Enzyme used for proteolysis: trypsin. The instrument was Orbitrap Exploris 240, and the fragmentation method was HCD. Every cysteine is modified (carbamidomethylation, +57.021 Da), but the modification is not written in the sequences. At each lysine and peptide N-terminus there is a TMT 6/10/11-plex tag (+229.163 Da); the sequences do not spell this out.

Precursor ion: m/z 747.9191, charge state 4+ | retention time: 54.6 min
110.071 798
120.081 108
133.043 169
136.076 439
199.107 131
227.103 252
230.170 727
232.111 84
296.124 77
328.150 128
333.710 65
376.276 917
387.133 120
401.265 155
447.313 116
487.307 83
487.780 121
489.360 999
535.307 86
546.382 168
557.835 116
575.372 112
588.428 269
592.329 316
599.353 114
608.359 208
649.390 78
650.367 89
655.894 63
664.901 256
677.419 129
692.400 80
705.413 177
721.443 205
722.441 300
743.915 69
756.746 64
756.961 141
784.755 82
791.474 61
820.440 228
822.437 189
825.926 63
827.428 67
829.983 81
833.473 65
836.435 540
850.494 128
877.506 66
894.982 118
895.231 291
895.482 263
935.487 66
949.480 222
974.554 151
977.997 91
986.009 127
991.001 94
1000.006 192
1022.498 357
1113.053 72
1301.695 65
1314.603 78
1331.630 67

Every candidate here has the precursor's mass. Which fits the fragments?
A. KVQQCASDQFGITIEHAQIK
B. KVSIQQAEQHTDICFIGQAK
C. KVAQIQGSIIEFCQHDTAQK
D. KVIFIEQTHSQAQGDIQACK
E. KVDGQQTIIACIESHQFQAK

E, KVDGQQTIIACIESHQFQAK. How many b and y ions match? 3 for A, 3 for B, 2 for C, 1 for D and 11 for E.

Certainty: 99%
Peaks accounted for: y1 at 376.276, immonium H at 110.071, intact tag at 230.170, y4 at 722.441, b8(2+) at 664.901, b7(2+) at 608.359, b9(2+) at 721.443, y4-NH3 at 705.413, immonium C(cam) at 133.043, b3(2+) at 401.265, b10(2+) at 756.961, y5 at 850.494, y2 at 447.313, b6(2+) at 557.835, b7-H2O(2+) at 599.353, y3 at 575.372, immonium F at 120.081, y5-NH3 at 833.473, b8-H2O(2+) at 655.894